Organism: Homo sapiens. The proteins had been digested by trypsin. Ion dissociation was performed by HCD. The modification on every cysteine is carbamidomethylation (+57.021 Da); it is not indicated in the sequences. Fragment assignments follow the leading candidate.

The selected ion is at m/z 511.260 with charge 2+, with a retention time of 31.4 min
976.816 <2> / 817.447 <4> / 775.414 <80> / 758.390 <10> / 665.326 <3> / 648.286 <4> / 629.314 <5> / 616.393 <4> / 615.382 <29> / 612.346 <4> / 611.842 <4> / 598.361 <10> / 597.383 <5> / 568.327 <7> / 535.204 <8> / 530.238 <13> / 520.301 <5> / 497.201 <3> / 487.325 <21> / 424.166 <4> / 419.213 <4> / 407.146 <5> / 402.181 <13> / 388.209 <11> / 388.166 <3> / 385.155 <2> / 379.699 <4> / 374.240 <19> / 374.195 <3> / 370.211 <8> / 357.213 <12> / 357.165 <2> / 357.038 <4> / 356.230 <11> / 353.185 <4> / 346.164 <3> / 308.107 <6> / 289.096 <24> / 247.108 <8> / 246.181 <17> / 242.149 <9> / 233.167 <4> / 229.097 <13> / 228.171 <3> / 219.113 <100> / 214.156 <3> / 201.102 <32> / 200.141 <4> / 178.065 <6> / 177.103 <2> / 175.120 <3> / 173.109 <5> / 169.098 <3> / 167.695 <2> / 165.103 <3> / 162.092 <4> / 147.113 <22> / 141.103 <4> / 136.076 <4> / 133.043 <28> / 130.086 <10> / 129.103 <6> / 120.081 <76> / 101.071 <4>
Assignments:
y(1) +K	147.113
y(2) +V	246.181
y(3) +Q	374.240
y(4) +I	487.325
y(5) +Q	615.382
y(6) +C	775.414
y(6)++	388.209
b(2) +(ac)-GF	247.108
b(4) +CQ	535.204
b(5) +I	648.286
y(1)-H2O	129.103
y(1)-NH3	130.086
y(2)-H2O	228.171
y(3)-H2O	356.230
y(3)-NH3	357.213
y(5)-NH3	598.361
y(6)-NH3	758.390
y(6)-NH3++	379.699
b(2)-H2O	229.097
a(2)	219.113
QI-CO internal	214.156
QI internal	242.149
CQ internal	289.096
FC internal	308.107
QIQ internal	370.211
CQI internal	402.181
CQIQ internal	530.238
Imm-Q	101.071
Imm-F	120.081
Imm-C(cam)	133.043
Match: (ac)-GFCQIQVK (99%)
Modifications: acetylation on the N-terminus; Matched intensity: 79%; Source protein: Thyroglobulin (TG, P01266); Location: 1329-1336; Observed mass: 1020.505 Da